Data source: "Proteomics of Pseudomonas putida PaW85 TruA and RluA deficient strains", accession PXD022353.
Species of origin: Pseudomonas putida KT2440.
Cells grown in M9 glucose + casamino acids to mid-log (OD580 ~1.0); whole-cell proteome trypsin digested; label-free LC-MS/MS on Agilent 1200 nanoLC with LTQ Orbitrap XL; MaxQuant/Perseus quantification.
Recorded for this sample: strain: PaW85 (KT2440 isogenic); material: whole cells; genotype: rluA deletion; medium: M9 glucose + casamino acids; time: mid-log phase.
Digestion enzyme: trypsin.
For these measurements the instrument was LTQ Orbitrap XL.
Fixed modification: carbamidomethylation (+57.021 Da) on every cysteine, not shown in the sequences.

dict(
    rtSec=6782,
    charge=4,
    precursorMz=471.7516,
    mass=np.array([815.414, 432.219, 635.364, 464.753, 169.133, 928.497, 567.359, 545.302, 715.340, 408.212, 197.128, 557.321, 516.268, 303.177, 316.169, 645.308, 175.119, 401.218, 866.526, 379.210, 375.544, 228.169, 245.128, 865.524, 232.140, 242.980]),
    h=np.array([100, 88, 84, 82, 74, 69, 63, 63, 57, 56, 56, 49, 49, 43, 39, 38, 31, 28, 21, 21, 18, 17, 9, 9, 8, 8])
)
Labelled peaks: y7 = 815.414; y8^2 = 464.753; y8 = 928.497; y7^2 = 408.212; y4 = 516.268; y5 = 645.308; y1 = 175.119; y3 = 379.210; y10^3 = 375.544; y2 = 232.140
Shortlist:
1) IDHHGVTPVIGIEHFGR	very high, 99%
Elemental formula: C85H130N26O23
Monoisotopic mass: 1882.9802 Da
Mass error: -1.5 ppm
Backbone bonds with an ion: 8 of 16
Protein match: Uncharacterized protein (PP_5521, A0A140FW75)
Taxon: Pseudomonas putida
Likely co-fragmented peptide: LSRPLIGQLEAGR [z=3] - y3 = 303.177; y4 = 432.219; y5 = 545.302; b5 = 567.359; b8 = 865.524